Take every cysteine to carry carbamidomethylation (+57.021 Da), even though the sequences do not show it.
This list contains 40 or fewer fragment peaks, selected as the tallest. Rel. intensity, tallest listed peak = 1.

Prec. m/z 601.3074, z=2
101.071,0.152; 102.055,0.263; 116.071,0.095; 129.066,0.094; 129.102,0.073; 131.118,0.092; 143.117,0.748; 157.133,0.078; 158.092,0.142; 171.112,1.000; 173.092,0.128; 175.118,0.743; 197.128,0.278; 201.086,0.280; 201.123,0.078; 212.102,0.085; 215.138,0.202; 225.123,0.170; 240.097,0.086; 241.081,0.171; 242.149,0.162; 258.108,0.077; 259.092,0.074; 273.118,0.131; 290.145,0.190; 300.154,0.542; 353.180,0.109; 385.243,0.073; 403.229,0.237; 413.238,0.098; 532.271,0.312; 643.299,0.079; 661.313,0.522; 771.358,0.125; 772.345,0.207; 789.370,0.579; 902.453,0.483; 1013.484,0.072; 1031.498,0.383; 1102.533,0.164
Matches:
  VAELQEEIDR 0.99
Modified residues: none
Calculated monoisotopic mass: 1200.5986 Da
Explained intensity: 86%
Bond coverage: 9 of 9
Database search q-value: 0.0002
Protein match: BMA-LMN-1, isoform c (Bma-lmn-1, A0A1I9G628)
Precursor neutral mass: 1200.600 Da
Residues whose order the peaks leave open: none
Ions assigned:
101.071  imm Q
102.055  imm E
143.117  a(2)
158.092  y(1)-NH3
171.112  b(2)
173.092  AE-CO internal
175.118  y(1)
201.086  AE internal
240.097  QE-H2O internal
241.081  EE-H2O internal
242.149  LQ internal
258.108  QE internal
259.092  EE internal
273.118  y(2)-NH3
290.145  y(2)
300.154  b(3)
385.243  a(4)
403.229  y(3)
413.238  b(4)
532.271  y(4)
643.299  y(5)-H2O
661.313  y(5)
771.358  y(6)-H2O
772.345  y(6)-NH3
789.370  y(6)
902.453  y(7)
1013.484  y(8)-H2O
1031.498  y(8)
1102.533  y(9)

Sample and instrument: The analysed material came from Brugia malayi. Sample details: material: microfilariae; time: microfilariae; treatment: PNGase F deglycosylation in 18O water; extract: total tryptic peptides (no enrichment). Protease for the digest: trypsin. Instrument: Q Exactive (fragmentation by HCD).